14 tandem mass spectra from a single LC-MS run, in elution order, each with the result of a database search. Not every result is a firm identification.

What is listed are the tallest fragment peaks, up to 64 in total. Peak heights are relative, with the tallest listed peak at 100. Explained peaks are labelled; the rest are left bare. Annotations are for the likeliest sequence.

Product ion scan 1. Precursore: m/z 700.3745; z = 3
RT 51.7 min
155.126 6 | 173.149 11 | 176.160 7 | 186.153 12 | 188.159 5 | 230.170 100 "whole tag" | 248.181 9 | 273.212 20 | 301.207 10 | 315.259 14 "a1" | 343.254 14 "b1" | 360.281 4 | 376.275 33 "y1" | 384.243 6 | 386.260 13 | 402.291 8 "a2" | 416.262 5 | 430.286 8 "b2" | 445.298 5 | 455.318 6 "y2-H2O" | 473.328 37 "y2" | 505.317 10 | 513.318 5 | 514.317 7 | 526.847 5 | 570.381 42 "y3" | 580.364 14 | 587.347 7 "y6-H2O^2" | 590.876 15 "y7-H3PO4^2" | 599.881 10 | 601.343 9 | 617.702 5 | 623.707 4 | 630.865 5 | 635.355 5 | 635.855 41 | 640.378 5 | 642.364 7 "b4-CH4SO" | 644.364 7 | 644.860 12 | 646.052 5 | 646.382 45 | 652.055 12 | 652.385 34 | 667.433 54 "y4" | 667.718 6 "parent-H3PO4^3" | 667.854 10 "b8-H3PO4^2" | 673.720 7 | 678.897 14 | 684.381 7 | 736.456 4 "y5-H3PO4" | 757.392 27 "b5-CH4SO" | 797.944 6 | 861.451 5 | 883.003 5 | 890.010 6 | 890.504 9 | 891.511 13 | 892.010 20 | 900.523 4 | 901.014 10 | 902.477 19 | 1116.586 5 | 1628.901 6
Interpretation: (tmt)-LSM(ox)EDSK(tmt)S(ph)PPPK(tmt) [good, 85%] / (tmt)-LSM(ox)EDS(ph)K(tmt)SPPPK(tmt) [speculative, 15%]
The peaks do not settle the modification site.
Modified residues: a TMT 6/10/11-plex tag on the N-terminus, oxidation on M3, a TMT 6/10/11-plex tag on K7, phosphorylation on S8 and a TMT 6/10/11-plex tag on K12
Formula: C80[13C]12H155N17[15N]3O30PS
Calculated mass: 2098.0990 Da
Taxon: Homo sapiens
Residues the ladder does not order: M3-S8

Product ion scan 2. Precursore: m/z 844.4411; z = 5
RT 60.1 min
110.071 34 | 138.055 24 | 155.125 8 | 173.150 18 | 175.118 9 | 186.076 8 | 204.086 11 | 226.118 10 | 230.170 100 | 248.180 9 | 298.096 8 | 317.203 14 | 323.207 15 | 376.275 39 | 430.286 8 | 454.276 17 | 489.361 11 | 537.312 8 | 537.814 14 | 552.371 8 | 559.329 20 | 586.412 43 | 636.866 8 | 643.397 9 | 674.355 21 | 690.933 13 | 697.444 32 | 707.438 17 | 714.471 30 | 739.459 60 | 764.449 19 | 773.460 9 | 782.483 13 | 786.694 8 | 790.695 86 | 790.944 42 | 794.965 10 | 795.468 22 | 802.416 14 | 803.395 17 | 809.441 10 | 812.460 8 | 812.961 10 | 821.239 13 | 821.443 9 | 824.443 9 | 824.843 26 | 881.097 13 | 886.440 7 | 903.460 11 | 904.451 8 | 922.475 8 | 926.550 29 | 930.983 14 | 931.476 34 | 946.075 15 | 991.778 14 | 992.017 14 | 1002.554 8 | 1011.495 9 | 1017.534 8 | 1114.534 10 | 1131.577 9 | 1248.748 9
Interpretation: not identified

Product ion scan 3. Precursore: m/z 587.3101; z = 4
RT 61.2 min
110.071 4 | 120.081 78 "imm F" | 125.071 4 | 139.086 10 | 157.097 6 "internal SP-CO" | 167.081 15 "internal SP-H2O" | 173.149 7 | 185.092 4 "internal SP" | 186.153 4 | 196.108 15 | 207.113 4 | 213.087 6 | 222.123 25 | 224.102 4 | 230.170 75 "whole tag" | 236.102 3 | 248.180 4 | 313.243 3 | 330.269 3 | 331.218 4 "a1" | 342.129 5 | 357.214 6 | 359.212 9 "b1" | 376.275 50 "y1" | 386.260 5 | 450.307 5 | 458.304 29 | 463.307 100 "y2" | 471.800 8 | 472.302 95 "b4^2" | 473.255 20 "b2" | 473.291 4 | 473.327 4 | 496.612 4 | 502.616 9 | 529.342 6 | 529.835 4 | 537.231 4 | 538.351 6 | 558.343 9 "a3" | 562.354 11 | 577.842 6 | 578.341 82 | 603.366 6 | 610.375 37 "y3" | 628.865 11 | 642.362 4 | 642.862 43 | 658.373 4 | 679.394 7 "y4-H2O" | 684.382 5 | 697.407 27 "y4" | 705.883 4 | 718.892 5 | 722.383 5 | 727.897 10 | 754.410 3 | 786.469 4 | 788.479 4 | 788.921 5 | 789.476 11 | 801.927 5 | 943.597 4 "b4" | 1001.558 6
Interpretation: (tmt)-ENIK(tmt)PNET(ph)SPSFSK(tmt) as its M+1 isotope [good, 90%]
Modified residues: a TMT 6/10/11-plex tag on the N-terminus, a TMT 6/10/11-plex tag on K4, phosphorylation on T8 and a TMT 6/10/11-plex tag on K14
Formula: C92[13C]12H169N21[15N]3O34P
Calculated mass: 2344.2284 Da
Residues the ladder does not order: I3-K4, P5-P10

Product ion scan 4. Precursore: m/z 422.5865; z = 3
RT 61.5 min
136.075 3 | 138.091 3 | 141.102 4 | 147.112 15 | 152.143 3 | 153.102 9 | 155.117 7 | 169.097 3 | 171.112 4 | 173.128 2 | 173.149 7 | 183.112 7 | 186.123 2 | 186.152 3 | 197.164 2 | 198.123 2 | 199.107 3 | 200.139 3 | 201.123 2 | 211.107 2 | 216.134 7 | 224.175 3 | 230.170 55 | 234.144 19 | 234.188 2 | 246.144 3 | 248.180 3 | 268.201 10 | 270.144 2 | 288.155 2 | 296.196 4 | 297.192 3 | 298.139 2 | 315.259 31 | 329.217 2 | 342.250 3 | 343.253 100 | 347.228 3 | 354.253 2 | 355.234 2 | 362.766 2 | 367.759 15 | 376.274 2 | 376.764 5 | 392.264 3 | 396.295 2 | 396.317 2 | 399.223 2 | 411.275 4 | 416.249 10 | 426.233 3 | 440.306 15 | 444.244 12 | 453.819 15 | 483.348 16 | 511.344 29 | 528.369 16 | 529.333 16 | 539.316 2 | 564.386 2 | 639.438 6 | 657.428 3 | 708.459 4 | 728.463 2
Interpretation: unknown

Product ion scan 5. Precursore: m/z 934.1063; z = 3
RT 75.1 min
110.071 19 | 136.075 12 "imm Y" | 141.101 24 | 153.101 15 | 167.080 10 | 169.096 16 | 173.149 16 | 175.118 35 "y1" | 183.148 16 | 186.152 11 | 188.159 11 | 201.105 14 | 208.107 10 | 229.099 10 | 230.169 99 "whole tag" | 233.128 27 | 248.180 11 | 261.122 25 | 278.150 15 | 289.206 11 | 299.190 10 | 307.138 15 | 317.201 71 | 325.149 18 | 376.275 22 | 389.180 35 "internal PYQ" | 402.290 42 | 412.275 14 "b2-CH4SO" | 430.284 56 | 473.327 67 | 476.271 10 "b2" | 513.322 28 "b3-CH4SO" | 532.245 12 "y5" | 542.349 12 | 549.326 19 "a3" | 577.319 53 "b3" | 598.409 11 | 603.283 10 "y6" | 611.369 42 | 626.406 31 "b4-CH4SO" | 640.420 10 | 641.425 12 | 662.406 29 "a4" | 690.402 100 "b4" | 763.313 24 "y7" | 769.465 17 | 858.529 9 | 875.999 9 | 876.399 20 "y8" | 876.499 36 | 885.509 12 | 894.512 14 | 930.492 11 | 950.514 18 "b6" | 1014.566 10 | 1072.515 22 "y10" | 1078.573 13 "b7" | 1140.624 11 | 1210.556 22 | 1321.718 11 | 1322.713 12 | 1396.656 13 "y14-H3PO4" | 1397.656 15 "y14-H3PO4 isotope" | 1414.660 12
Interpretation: (tmt)-VM(ox)TIPYQPMPASS(ph)PVIC(cam)AGGQDR [good, 85%] / (tmt)-VM(ox)TIPYQPMPAS(ph)SPVIC(cam)AGGQDR [speculative, 15%]
The peaks do not settle the modification site.
Modified residues: a TMT 6/10/11-plex tag on the N-terminus, oxidation on M2, phosphorylation on S13 and carbamidomethylation on C17
Formula: C114[13C]4H192N30[15N]O39PS3
Calculated mass: 2799.2998 Da
Taxon: Homo sapiens
Residues the ladder does not order: V1-M2, P5-Y6, P8-S13, P14-V15, G19-D22

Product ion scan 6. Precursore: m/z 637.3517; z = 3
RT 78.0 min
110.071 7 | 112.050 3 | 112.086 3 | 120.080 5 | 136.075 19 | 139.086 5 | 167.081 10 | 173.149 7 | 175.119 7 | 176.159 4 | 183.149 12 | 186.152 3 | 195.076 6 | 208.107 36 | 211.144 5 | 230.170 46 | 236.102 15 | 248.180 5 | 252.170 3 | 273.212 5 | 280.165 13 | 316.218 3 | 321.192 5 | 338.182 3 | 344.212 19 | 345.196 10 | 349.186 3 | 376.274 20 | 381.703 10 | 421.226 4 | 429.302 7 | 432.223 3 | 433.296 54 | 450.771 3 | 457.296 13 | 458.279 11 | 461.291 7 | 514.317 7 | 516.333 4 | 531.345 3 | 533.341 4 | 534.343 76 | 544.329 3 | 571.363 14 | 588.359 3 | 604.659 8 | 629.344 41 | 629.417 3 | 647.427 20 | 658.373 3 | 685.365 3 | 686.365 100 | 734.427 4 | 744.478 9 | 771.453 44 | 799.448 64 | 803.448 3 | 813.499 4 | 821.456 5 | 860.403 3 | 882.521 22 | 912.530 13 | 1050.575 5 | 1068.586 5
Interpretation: no reliable match

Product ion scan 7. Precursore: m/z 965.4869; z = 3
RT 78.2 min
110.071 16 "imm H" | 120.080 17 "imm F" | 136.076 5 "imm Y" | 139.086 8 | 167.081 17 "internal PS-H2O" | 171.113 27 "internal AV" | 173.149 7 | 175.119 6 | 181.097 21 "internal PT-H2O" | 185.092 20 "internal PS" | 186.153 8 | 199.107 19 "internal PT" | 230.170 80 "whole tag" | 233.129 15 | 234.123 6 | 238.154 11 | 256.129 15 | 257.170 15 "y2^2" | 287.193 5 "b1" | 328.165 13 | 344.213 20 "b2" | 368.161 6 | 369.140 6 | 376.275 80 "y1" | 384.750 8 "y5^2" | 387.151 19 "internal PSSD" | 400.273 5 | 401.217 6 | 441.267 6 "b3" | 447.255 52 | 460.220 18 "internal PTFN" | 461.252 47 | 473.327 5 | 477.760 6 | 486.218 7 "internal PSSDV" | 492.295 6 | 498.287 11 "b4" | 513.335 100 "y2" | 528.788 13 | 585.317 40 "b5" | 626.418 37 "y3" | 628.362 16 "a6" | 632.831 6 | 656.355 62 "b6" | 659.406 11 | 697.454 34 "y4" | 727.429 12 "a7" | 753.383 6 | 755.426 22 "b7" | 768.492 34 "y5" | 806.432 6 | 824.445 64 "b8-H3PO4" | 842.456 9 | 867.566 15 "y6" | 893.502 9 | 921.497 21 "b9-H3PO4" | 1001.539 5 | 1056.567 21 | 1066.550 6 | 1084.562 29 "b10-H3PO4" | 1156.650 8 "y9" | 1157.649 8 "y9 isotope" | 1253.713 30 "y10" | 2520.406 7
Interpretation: (tmt)-GGPGSAVS(ph)PYPTFNPSSDVAALHK(tmt) [good, 85%] / (tmt)-GGPGSAVSPYPT(ph)FNPSSDVAALHK(tmt) [speculative, 10%]
The peaks do not settle the modification site.
Modified residues: a TMT 6/10/11-plex tag on the N-terminus, phosphorylation on S8 and a TMT 6/10/11-plex tag on K24
Formula: C121[13C]8H199N30[15N]2O41P
Calculated mass: 2893.4417 Da
Taxon: Homo sapiens
Residues the ladder does not order: S8-N14, S16-D18

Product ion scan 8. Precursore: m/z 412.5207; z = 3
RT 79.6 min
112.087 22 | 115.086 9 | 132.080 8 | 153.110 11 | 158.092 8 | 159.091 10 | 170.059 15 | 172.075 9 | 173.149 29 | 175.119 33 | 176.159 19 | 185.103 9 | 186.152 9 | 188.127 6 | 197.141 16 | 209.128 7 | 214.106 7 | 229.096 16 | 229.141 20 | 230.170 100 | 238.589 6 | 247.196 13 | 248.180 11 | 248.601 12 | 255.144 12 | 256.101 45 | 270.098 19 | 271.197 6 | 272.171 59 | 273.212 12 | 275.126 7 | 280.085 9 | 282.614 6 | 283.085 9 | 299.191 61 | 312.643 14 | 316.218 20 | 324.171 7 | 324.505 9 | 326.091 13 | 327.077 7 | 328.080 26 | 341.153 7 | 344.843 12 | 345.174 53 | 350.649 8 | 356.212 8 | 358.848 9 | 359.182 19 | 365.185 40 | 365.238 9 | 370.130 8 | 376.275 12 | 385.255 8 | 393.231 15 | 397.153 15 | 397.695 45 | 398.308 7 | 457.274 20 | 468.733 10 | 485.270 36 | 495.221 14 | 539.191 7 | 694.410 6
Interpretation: unassigned

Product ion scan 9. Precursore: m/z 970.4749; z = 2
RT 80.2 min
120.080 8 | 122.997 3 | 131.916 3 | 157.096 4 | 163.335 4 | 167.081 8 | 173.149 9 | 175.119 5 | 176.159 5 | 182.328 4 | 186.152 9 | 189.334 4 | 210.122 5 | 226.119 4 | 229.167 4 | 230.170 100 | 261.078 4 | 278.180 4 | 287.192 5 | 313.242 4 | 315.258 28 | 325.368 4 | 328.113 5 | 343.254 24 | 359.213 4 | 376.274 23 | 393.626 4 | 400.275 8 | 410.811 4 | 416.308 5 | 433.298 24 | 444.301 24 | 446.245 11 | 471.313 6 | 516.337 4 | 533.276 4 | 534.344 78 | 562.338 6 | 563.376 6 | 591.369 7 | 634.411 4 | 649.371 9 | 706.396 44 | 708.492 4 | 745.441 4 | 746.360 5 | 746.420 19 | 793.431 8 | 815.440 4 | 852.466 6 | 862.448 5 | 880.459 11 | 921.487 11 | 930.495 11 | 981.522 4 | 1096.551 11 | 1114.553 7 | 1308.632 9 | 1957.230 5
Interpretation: not identified

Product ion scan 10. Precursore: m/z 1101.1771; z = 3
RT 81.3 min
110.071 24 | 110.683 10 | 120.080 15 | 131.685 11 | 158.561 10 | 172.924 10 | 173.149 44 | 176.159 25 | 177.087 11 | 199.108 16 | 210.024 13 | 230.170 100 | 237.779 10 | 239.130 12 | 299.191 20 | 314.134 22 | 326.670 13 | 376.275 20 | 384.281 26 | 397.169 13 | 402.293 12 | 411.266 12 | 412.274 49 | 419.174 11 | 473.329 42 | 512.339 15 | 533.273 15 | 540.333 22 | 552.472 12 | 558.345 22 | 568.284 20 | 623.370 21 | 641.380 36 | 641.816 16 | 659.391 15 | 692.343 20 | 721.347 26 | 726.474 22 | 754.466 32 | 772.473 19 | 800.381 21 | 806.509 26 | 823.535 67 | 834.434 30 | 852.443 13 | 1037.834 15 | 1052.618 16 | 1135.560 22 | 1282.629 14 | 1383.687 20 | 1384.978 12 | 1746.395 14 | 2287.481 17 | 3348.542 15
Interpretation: unassigned

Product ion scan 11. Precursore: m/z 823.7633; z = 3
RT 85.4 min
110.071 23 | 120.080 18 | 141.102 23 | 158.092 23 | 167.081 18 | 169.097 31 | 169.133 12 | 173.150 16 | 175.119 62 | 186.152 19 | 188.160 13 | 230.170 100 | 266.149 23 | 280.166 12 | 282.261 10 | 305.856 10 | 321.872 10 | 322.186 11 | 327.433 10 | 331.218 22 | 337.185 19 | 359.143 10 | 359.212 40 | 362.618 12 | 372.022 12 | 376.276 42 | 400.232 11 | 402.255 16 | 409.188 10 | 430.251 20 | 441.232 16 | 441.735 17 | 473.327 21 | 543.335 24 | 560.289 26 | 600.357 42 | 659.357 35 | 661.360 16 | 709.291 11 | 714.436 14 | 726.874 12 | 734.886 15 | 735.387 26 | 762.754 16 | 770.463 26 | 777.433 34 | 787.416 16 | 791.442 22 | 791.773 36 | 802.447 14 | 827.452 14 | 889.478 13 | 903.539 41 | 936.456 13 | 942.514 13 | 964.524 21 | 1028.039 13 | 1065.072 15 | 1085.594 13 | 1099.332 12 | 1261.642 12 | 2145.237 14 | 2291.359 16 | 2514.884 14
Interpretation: unidentified

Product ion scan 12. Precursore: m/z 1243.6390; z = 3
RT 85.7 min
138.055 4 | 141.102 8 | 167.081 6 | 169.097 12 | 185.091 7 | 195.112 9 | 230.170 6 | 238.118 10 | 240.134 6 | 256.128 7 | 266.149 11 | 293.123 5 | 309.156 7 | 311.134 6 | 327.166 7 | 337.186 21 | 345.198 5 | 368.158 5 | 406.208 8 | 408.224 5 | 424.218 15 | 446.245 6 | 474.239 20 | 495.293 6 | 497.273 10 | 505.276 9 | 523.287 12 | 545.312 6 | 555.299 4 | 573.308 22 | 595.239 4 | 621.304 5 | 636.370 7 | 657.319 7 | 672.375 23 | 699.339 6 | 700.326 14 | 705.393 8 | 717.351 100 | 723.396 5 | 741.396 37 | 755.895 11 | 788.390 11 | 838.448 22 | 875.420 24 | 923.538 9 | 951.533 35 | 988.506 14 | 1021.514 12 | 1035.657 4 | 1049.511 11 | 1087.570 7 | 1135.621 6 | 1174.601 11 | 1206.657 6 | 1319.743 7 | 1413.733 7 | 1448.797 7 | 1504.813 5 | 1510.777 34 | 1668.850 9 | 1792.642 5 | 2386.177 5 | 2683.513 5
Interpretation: not identified

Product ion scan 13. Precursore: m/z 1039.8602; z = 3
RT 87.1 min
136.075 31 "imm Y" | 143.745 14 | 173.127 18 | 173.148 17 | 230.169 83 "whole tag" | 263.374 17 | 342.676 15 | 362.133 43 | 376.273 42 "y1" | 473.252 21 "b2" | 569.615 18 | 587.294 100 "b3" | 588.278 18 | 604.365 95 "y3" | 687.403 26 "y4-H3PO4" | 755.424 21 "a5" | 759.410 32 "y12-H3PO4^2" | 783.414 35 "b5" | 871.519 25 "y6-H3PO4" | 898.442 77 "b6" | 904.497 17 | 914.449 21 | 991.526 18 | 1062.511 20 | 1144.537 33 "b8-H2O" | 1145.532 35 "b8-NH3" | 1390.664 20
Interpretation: (tmt)-NENPVDYTVQIPPSTTYAIT(ph)PMK(tmt) [good, 90%]
Modified residues: a TMT 6/10/11-plex tag on the N-terminus, phosphorylation on T20 and a TMT 6/10/11-plex tag on K23
Formula: C131[13C]8H220N29[15N]2O45PS
Calculated mass: 3116.5547 Da
Taxon: Homo sapiens
Residues the ladder does not order: N1-E2, P4-V5, Y7-T20, P21-M22

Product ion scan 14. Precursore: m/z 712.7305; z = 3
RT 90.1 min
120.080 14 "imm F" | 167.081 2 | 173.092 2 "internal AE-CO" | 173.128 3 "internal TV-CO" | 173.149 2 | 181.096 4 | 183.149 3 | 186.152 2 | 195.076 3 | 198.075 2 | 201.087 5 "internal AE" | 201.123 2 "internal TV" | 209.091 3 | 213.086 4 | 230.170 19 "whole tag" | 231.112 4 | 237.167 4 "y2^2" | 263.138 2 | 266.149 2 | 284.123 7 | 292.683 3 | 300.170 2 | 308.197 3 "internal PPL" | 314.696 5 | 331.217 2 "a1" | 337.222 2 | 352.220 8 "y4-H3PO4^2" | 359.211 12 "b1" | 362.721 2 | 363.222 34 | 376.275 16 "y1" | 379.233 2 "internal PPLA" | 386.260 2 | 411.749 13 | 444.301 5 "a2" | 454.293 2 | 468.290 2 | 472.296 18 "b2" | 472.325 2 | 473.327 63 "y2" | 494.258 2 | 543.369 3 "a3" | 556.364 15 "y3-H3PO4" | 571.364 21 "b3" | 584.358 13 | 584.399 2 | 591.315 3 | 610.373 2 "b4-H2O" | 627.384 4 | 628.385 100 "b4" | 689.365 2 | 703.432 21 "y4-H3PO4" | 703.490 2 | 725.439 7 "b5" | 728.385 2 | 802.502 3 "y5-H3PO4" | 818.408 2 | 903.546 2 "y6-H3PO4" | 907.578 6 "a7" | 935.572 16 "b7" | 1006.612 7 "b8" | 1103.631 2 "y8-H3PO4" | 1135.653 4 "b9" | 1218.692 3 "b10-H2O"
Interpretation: (tmt)-ELVGPPLAETVFT(ph)PK(tmt) [firm, 99%]
Modified residues: a TMT 6/10/11-plex tag on the N-terminus, phosphorylation on T13 and a TMT 6/10/11-plex tag on K15
Formula: C91[13C]8H161N18[15N]2O29P
Calculated mass: 2135.1685 Da
Taxon: Homo sapiens
Residues the ladder does not order: P6-L7, T10-T13

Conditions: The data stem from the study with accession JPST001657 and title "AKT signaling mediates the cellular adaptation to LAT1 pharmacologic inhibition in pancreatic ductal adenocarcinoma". Source species: Homo sapiens. Proteins were subjected to digestion with trypsin. Tandem mass spectra were obtained on Q Exactive.